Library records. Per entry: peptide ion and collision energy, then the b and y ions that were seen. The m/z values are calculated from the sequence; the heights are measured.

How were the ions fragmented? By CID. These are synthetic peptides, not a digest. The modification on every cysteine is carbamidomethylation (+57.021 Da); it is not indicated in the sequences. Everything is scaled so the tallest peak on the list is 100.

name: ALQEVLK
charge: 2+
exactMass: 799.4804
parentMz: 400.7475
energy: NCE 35
mz: [616.366,185.128,488.308,308.687,654.382,365.229,147.113,260.197,313.187,541.298,359.265]
y: [100,31,12,9,9,6,5,5,5,4,1]
assignment: ["y5","b2","y4","y5^2+","b6","y6^2+","y1","y2","b3","b5","y3"]

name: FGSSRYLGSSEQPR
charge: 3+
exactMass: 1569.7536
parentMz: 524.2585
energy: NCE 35
mz: [712.350,683.839,760.358,703.337,616.305,400.230,406.208,640.323,518.757,272.172,205.097,529.273,650.302,811.410,352.172,586.273,478.235,308.656,434.719,868.431,535.262,698.326,292.129,380.683,437.225,596.807,955.463,175.119]
y: [100,84,67,63,40,33,33,30,28,23,19,16,16,16,14,14,12,9,9,9,7,7,5,5,5,5,5,2]
assignment: ["y13^2+","y12^2+","y7","y6","y5","y3","b7^2+","y11^2+","y9^2+","y2","b2","y4","b12^2+","b7","y6^2+","b11^2+","b9^2+","y5^2+","b8^2+","b8","b5","b6","b3","y7^2+","y8^2+","y10^2+","b9","y1"]

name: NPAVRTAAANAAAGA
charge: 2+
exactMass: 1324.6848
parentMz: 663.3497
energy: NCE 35
mz: [618.826,554.797,781.432,710.394,545.268,852.469,355.701,616.305,1037.549,519.278,1108.586,474.231,538.310,606.328,944.491,590.315,788.390,966.512,289.151,1043.559,639.357,483.759,557.802,382.208,218.114,283.140,360.188,522.283,687.342,426.738,1114.596]
y: [100,33,25,24,23,21,19,19,19,16,12,10,10,9,9,7,7,7,6,6,5,4,4,3,2,2,2,2,2,1,1]
assignment: ["b14^2+","b12^2+","b8","b7","y7","b9","b7^2+","y8","b11","b11^2+","b12","y6","b5","y14^2+","y11","b13^2+","y10","b10","y4","y12","b6","b10^2+","y13^2+","b4","y3","b3","y5","y12^2+","y9","b9^2+","y13"]

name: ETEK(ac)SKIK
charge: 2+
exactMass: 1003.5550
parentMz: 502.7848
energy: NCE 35
mz: [475.324,858.457,438.263,388.292,429.732,645.429,260.197,774.472,387.740,147.113,875.520,745.373,323.218,360.140,373.190,530.246,617.278,231.098,265.626,238.166]
y: [100,83,62,41,39,38,24,22,20,19,19,16,14,12,12,12,12,3,2,1]
assignment: ["y4","b7","y7^2+","y3","b7^2+","y5","y2","y6","y6^2+","y1","y7","b6","y5^2+","b3","b6^2+","b4","b5","b2","b4^2+","y4^2+"]